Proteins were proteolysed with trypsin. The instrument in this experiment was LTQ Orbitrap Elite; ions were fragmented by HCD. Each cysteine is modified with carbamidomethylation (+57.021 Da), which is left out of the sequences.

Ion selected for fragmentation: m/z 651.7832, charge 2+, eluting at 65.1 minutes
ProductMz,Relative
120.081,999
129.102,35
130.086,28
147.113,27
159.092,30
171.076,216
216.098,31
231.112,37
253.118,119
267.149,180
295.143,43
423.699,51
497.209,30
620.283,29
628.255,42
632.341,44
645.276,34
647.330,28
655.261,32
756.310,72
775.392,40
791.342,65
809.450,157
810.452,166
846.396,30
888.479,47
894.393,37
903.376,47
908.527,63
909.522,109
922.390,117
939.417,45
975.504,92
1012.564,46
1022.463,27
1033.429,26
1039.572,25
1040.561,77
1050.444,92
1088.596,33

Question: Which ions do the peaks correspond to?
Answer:
  253.118 y2
  295.143 b2
  620.283 b5
  791.342 b7
  922.390 b8
  1050.444 b9
  1033.429 b9-NH3
  267.149 a2
  894.393 a8
  120.081 imm(F)

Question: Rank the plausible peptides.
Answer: FFTSHNGMQFS
Chance of being right: 0.99

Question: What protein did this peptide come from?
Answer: Fibrinogen gamma chain (FGG, P02679), residues 329 to 339.

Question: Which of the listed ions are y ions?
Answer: y2.

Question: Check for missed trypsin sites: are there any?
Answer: Count: 0.

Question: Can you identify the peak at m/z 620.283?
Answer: The m/z 620.283 peak is b5, meaning the first 5 residues (FFTSH), charge 1+.